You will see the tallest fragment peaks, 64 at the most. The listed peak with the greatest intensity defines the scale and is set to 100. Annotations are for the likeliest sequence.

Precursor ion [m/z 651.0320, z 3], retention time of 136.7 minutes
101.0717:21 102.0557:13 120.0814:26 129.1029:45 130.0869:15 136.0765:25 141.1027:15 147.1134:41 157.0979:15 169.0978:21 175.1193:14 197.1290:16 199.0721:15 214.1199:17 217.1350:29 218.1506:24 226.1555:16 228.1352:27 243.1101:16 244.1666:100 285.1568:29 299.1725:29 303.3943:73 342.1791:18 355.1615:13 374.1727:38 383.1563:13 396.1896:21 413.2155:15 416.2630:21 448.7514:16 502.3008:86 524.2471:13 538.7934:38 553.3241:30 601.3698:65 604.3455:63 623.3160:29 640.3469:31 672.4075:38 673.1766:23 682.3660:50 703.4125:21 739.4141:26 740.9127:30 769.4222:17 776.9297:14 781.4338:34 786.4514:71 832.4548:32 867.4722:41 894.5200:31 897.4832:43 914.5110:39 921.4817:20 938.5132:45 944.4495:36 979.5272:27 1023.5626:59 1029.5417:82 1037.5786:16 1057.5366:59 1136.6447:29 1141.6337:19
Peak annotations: 101.0717 = imm(Q) | 129.1029 = a2 | 130.0869 = y1-NH3 | 147.1134 = y1 | 157.0979 = b2 | 214.1199 = b3 | 218.1506 = y2 | 228.1352 = VAG internal | 285.1568 = b4 | 299.1725 = AVQ internal | 342.1791 = QNV internal | 413.2155 = QNVA internal | 502.3008 = y5 | 601.3698 = y6 | 623.3160 = b7-NH3 | 640.3469 = b7 | 672.4075 = y7 | 739.4141 = b8 | 769.4222 = y8-NH3 | 786.4514 = y8 | 867.4722 = b10 | 897.4832 = y9-NH3 | 914.5110 = y9 | 921.4817 = b11-NH3 | 938.5132 = b11 | 1037.5786 = b12 | 1141.6337 = y12
Sequence: VGGALQNVAGAVQNAVGNIAK (98%)
Mods: none | Formula: C83H143N27O27 | Error: +4.9 ppm | Share of listed intensity explained: 43% | Bond coverage: 15 of 20 | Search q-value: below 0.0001 | Taxon: Drosophila melanogaster | Residues whose order the peaks leave open: V1-G2, L5-N7, G17-I19

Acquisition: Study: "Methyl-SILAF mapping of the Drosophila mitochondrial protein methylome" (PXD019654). Sample source (organism): Drosophila melanogaster. Enzymatic digestion was performed using trypsin. Acquired with HCD fragmentation.